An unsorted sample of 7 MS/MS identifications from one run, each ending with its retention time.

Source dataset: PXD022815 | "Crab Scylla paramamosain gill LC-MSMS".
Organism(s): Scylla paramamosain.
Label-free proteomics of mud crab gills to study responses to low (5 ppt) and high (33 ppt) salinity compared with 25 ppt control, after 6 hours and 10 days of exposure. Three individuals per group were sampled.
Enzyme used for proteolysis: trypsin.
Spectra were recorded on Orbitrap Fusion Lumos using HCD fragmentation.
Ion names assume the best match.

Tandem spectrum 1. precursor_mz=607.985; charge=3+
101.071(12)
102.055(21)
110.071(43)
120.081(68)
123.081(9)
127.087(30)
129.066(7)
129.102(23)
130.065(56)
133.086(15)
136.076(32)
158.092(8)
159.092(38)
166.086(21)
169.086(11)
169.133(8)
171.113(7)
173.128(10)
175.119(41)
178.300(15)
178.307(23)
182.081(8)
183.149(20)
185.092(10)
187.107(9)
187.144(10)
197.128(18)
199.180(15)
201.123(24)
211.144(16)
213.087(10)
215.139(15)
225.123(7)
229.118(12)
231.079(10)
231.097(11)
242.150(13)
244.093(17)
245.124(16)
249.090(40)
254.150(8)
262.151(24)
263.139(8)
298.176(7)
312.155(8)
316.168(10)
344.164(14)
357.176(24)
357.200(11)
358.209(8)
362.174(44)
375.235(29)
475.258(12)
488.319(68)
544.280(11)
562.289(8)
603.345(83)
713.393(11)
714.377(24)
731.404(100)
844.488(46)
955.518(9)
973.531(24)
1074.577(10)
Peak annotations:
| m/z | ion |
|---|---|
| 175.12 | y1 |
| 262.15 | y2 |
| 375.24 | y3 |
| 488.32 | y4 |
| 603.35 | y5 |
| 731.40 | y6 |
| 844.49 | y7 |
| 973.53 | y8 |
| 1074.58 | y9 |
| 249.09 | b2 |
| 362.17 | b3 |
| 475.26 | b4 |
| 562.29 | b5 |
| 158.09 | y1-NH3 |
| 245.12 | y2-NH3 |
| 358.21 | y3-NH3 |
| 713.39 | y6-H2O |
| 714.38 | y6-NH3 |
| 357.20 | y6-H2O^2 |
| 955.52 | y8-H2O |
| 185.09 | b2-CH4SO |
| 231.08 | b2-H2O |
| 298.18 | b3-CH4SO |
| 344.16 | b3-H2O |
| 544.28 | b5-H2O |
| 173.13 | internal LS-CO |
| 187.14 | internal TI-CO |
| 197.13 | internal TI-H2O |
| 201.12 | internal LS |
| 213.09 | internal TE-H2O |
| 215.14 | internal TI |
| 229.12 | internal DI |
| 231.10 | internal TE |
| 242.15 | internal IQ |
| 244.09 | internal QD |
| 357.18 | internal IQD |
| 101.07 | imm Q |
| 102.06 | imm E |
| 159.09 | imm W |
ID: M(ox)TILSWTEIQDIISR (very high)
Elution time: 60.1 minutes

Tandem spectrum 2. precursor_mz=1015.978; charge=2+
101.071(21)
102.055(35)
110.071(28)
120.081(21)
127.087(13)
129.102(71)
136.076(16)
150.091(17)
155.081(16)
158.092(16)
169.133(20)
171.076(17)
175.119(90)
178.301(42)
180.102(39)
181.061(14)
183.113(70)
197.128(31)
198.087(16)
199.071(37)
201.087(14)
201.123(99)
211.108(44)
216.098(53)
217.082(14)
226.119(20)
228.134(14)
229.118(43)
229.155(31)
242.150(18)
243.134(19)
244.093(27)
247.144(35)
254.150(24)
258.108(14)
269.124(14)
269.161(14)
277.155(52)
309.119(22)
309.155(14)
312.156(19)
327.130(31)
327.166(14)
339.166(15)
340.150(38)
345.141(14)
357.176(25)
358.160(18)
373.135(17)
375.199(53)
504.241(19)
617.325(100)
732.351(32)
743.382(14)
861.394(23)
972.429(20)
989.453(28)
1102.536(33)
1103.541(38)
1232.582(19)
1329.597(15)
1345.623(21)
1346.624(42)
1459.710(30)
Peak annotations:
| m/z | ion |
|---|---|
| 175.12 | y1 |
| 375.20 | y3 |
| 504.24 | y4 |
| 617.33 | y5 |
| 732.35 | y6 |
| 861.39 | y7 |
| 989.45 | y8 |
| 1102.54 | y9 |
| 1345.62 | y11 |
| 229.12 | b2 |
| 358.16 | b3 |
| 158.09 | y1-NH3 |
| 972.43 | y8-NH3 |
| 211.11 | b2-H2O |
| 340.15 | b3-H2O |
| 102.06 | a1 |
| 201.12 | a2 |
| 327.13 | internal ESQ-H2O |
| 339.17 | internal LNE-H2O |
| 345.14 | internal ESQ |
| 357.18 | internal LNE |
| 373.14 | internal QED |
| 101.07 | imm Q |
| 1103.54 | y9 M+1 |
ID: EVESQLNELQEDLEAER (very high)
Elution time: 49.0 minutes

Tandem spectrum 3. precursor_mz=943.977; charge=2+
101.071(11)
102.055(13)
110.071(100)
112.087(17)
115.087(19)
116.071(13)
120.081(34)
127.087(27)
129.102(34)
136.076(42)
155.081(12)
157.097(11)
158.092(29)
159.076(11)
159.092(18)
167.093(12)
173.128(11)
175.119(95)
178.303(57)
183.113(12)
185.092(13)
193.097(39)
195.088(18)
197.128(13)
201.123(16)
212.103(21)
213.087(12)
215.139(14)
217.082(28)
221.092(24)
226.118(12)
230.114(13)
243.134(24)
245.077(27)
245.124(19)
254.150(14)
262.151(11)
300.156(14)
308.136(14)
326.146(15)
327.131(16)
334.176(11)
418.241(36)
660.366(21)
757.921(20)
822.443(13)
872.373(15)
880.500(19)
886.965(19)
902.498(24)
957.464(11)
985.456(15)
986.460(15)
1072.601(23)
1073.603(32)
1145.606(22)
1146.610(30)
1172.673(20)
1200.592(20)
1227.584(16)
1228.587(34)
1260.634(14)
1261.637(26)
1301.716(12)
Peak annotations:
| m/z | ion |
|---|---|
| 175.12 | y1 |
| 262.15 | y2 |
| 418.24 | y4 |
| 660.37 | y6 |
| 902.50 | y8 |
| 1072.60 | y10 |
| 245.08 | b2 |
| 872.37 | b8 |
| 985.46 | b9 |
| 1227.58 | b11 |
| 158.09 | y1-NH3 |
| 245.12 | y2-NH3 |
| 217.08 | a2 |
| 957.46 | a9 |
| 300.16 | internal IEG |
| 102.06 | imm E |
| 112.09 | imm R-NH3 |
| 986.46 | b9 M+1 |
ID: DEEGREVGILEIEGVSR (very high)
Elution time: 41.3 minutes

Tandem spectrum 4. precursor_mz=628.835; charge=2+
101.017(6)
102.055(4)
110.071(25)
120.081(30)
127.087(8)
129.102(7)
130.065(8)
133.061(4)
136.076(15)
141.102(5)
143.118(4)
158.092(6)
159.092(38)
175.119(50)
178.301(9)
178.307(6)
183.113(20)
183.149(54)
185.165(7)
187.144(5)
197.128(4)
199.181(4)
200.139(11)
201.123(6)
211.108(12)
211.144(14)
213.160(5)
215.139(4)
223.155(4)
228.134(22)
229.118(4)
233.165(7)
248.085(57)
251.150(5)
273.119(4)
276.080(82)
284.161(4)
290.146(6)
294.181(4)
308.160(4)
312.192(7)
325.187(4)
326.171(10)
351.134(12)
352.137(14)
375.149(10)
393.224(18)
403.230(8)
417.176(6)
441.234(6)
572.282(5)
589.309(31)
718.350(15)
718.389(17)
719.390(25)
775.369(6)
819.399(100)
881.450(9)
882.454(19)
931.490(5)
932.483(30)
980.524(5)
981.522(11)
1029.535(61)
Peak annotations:
| m/z | ion |
|---|---|
| 175.12 | y1 |
| 290.15 | y2 |
| 403.23 | y3 |
| 589.31 | y4 |
| 718.35 | y5 |
| 819.40 | y6 |
| 932.48 | y7 |
| 1029.54 | y8 |
| 228.13 | b2 |
| 325.19 | b3 |
| 158.09 | y1-NH3 |
| 273.12 | y2-NH3 |
| 572.28 | y4-NH3 |
| 211.11 | b2-NH3 |
| 308.16 | b3-NH3 |
| 200.14 | a2 |
| 183.15 | internal PI-CO |
| 187.14 | internal IT-CO |
| 197.13 | internal IT-H2O |
| 201.12 | internal LD-CO |
| 211.14 | internal PI |
| 215.14 | internal IT |
| 229.12 | internal LD |
| 294.18 | internal PIT-H2O |
| 312.19 | internal PIT |
| 417.18 | internal TEW |
| 441.23 | internal PITE |
| 102.06 | imm E |
| 159.09 | imm W |
ID: LNPITEWLDR (very high)
Elution time: 53.8 minutes

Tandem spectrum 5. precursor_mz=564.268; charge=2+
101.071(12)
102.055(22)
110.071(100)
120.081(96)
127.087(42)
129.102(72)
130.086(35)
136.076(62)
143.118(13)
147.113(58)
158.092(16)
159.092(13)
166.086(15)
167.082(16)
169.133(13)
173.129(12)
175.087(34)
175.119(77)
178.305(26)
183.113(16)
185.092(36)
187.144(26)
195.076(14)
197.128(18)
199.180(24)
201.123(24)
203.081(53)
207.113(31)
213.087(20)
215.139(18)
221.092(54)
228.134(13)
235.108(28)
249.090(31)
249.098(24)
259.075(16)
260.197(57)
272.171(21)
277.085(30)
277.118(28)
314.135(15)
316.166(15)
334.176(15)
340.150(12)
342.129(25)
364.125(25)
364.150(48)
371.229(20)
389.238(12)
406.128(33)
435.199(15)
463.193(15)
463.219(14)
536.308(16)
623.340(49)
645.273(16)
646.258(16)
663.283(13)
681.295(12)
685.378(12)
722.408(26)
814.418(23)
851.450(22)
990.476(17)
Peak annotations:
| m/z | ion |
|---|---|
| 147.11 | y1 |
| 260.20 | y2 |
| 389.24 | y3 |
| 536.31 | y4 |
| 623.34 | y5 |
| 722.41 | y6 |
| 851.45 | y7 |
| 277.09 | b2 |
| 406.13 | b3 |
| 129.10 | y1-H2O |
| 130.09 | y1-NH3 |
| 371.23 | y3-H2O |
| 213.09 | b2-CH4SO |
| 259.08 | b2-H2O |
| 342.13 | b3-CH4SO |
| 249.09 | a2 |
| 316.17 | internal VSF-H2O |
| 334.18 | internal VSF |
| 364.15 | internal SFE |
| 463.22 | internal EVSF |
| 102.06 | imm E |
| 120.08 | imm F |
ID: M(ox)EEVSFEIK (very high)
Elution time: 28.3 minutes

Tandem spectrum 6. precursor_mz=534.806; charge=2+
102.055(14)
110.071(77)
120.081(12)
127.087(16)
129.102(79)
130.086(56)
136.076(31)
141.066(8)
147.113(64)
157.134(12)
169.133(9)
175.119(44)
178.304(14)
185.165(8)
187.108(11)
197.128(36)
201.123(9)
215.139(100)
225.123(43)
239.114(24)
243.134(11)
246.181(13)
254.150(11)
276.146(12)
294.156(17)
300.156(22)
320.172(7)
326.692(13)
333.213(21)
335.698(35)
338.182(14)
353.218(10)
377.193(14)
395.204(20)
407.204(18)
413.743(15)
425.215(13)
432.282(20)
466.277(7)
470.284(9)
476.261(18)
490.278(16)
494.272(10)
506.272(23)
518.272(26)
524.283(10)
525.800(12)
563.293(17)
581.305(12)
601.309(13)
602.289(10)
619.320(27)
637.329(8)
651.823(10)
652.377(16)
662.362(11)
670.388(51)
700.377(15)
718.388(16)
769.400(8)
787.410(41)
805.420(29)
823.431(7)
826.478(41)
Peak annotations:
| m/z | ion |
|---|---|
| 147.11 | y1 |
| 246.18 | y2 |
| 333.21 | y3 |
| 432.28 | y4 |
| 670.39 | y6 |
| 335.70 | y6^2 |
| 826.48 | y8 |
| 413.74 | y8^2 |
| 470.28 | y9^2 |
| 243.13 | b2 |
| 300.16 | b3 |
| 637.33 | b6 |
| 823.43 | b8 |
| 129.10 | y1-H2O |
| 130.09 | y1-NH3 |
| 652.38 | y6-H2O |
| 326.69 | y6-H2O^2 |
| 225.12 | b2-H2O |
| 518.27 | b5-H2O |
| 619.32 | b6-H2O |
| 718.39 | b7-H2O |
| 805.42 | b8-H2O |
| 102.06 | a1 |
| 215.14 | a2 |
| 525.80 | p-H2O^2 |
| 187.11 | internal VS |
| 201.12 | internal TV |
| 239.11 | internal HT |
| 294.16 | internal GVH |
| 320.17 | internal VHT-H2O |
| 338.18 | internal VHT |
| 395.20 | internal GVHT |
| 425.22 | internal HTVS |
| 110.07 | imm H |
ID: ELGVHTVSVK (very high)
Elution time: 16.0 minutes

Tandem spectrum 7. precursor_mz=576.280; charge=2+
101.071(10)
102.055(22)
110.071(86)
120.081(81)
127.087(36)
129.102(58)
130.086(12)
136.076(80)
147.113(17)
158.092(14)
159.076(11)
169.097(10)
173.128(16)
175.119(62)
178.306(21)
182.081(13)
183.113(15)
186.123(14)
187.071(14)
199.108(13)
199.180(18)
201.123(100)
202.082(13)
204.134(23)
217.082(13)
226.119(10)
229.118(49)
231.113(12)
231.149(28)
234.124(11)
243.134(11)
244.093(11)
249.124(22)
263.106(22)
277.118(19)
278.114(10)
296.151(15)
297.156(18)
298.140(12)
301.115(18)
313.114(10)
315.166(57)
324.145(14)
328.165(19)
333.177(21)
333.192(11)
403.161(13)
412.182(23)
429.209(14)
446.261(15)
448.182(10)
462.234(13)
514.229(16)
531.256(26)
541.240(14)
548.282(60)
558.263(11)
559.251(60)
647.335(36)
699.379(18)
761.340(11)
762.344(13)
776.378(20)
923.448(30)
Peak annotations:
| m/z | ion |
|---|---|
| 147.11 | y1 |
| 204.13 | y2 |
| 333.18 | y3 |
| 446.26 | y4 |
| 647.34 | y6 |
| 776.38 | y7 |
| 923.45 | y8 |
| 229.12 | b2 |
| 129.10 | y1-H2O |
| 130.09 | y1-NH3 |
| 186.12 | y2-H2O |
| 315.17 | y3-H2O |
| 201.12 | a2 |
| 102.06 | imm E |
| 120.08 | imm F |
ID: VEFESNLEGK (very high)
Elution time: 22.4 minutes